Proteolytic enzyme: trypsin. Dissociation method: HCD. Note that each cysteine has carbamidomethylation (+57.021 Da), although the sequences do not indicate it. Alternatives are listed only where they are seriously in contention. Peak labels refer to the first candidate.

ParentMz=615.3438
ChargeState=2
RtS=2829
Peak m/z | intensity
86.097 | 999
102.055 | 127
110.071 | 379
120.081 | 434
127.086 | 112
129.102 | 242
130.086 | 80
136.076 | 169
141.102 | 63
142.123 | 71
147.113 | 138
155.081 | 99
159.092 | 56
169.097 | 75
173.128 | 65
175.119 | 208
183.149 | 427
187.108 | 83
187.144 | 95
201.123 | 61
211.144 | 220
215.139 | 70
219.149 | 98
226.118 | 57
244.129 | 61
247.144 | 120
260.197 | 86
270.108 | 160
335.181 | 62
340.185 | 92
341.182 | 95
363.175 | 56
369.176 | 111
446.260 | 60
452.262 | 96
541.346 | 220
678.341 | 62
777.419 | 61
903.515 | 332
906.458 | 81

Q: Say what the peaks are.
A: imm. L/I (86.097) | imm. E (102.055) | y1-H2O (129.102) | y1-NH3 (130.086) | y1 (147.113) | a2 (183.149) | b2 (211.144) | y2 (260.197) | internal-PIE (340.185) | y4 (446.260) | y7 (777.419) | y8 (906.458)

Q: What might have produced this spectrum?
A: LPIEVTMGELK
Est. probability: 99%

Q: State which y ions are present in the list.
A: y1, y2, y4, y7 and y8.

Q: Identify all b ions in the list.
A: b2.

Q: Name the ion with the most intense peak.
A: m/z 86.097 is labelled imm. L/I, which refers to the immonium ion of leucine or isoleucine.